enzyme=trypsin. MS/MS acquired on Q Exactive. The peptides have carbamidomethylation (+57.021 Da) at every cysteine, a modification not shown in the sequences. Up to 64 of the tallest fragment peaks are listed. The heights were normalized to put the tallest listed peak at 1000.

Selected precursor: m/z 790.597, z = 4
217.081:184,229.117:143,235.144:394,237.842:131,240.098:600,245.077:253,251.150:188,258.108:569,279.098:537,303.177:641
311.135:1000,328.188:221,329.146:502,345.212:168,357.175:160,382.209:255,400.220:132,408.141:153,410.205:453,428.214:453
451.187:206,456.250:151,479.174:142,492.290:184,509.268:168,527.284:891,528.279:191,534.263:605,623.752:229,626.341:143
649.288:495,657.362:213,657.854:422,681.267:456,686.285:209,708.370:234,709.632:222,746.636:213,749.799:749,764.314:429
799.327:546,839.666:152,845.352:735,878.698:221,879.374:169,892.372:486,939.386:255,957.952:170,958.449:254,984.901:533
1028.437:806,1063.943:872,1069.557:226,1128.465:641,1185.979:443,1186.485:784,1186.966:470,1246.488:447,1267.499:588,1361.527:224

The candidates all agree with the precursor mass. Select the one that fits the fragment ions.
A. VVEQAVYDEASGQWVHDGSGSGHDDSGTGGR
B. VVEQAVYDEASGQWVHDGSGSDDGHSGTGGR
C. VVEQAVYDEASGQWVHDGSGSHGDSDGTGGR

It is A, VVEQAVYDEASGQWVHDGSGSGHDDSGTGGR. b and y ions matched: 23 for A, 20 for B and 21 for C.

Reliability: very strong, 99%
Peaks accounted for:
ion	m/z
int. DE-CO	217.081
int. VE	229.117
int. EQ-H2O	240.098
int. DE	245.077
int. EQ	258.108
int. YD	279.098
int. EQA-H2O	311.135
b3	328.188
int. EQA	329.146
int. VEQ	357.175
int. YDE	408.141
int. VEQA	428.214
y9²⁺	451.187
b4	456.250
int. YDEA	479.174
b5-H2O	509.268
b5	527.284
y6	534.263
y14²⁺	623.752
b6	626.341
y7	649.288
y15²⁺	681.267
y22³⁺	709.632
y16²⁺	749.799
y8	764.314
y17²⁺	799.327
y25³⁺	845.352
y18²⁺	892.372
y20²⁺	984.901
y21²⁺	1028.437
y22²⁺	1063.943
y23²⁺	1128.465
y24²⁺	1185.979
y24²⁺ isotope	1186.485
y14	1246.488
y25²⁺	1267.499
y15	1361.527